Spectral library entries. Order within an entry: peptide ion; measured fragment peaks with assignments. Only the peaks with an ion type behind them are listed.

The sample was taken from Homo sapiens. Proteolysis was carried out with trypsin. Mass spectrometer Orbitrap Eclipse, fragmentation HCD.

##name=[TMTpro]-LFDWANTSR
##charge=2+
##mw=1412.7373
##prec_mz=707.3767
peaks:
734.357=100 y6
680.393=30 b3
175.119=17 y1
418.298=15 b1
159.091=15 immonium W
305.214=12 tag ion
996.451=11 y8
460.215=9 y4-NH3
390.303=8 a1
866.471=8 b4
565.366=7 b2
158.092=6 y1-NH3
262.151=6 y2
548.278=6 y5
849.384=6 y7
717.331=6 y6-NH3
937.508=6 b5
245.124=5 y2-NH3
716.346=5 y6-H2O
363.198=4 y3
449.182=4 FDW internal
216.098=3 NT internal
346.172=3 y3-NH3
838.477=3 a4
477.241=3 y4
372.166=3 WAN internal
832.358=3 y7-NH3
302.113=3 DW internal
1051.553=2 b6
520.219=2 FDWA internal
258.124=2 WA internal
698.370=2 parent-H2O++
//
Estimated confidence: 0.99